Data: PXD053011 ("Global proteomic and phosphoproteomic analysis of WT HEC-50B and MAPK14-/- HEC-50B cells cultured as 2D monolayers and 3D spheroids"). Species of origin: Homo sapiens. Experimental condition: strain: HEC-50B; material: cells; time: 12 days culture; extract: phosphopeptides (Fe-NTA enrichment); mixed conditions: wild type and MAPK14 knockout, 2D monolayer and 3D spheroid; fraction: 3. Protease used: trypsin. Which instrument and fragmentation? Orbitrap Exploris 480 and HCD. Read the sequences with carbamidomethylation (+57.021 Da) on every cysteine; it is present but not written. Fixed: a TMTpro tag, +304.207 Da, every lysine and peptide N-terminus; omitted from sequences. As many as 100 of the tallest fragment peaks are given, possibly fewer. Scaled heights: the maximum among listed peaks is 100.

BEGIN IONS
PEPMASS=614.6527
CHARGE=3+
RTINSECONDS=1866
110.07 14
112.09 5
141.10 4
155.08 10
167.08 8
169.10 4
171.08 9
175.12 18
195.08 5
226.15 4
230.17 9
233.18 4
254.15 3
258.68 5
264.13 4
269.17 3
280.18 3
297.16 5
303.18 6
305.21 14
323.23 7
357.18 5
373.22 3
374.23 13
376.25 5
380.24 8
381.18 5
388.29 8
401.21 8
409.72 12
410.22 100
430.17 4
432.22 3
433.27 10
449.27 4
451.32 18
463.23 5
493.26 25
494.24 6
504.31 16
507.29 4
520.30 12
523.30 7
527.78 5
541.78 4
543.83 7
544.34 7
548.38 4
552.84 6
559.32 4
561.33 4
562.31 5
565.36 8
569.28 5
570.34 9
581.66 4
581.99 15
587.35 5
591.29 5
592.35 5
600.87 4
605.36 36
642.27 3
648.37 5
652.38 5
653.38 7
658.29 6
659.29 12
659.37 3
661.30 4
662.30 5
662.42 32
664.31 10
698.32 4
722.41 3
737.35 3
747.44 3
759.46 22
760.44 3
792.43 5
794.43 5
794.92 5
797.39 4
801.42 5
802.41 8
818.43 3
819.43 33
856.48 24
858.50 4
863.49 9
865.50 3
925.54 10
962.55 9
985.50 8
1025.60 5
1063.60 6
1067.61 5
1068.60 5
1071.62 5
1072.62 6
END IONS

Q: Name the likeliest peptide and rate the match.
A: RDAGDPS(ph)PPNK (confidence 99%)

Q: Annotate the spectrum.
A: 410.22 b(5)++ | 819.43 b(5)+ | 662.42 y(3)+ | 493.26 b(7)-H3PO4++ | 759.46 y(4)+ | 451.32 y(1)+ | 581.99 precursor-H3PO4+++ | 305.21 whole tag | 925.54 y(6)-H3PO4+ | 380.24 y(4)++ | 565.36 y(2)+ | 401.21 b(5)-H2O++ | 985.50 b(7)-H3PO4+ | 802.41 b(5)-NH3+ | 112.09 imm. R-NH3 | 801.42 b(5)-H2O+ | 541.78 b(8)-H3PO4++ | 559.32 b(2)-NH3+

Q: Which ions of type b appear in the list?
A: b5.

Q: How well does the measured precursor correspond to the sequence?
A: Theoretical m/z 614.6516; mass error +1.8 ppm.

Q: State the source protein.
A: WW domain-containing adapter protein with coiled-coil (WAC, Q9BTA9), residues 47 to 57.

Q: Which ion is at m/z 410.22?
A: That peak, m/z 410.22, is b(5)++: the first 5 residues (RDAGD), charge 2+.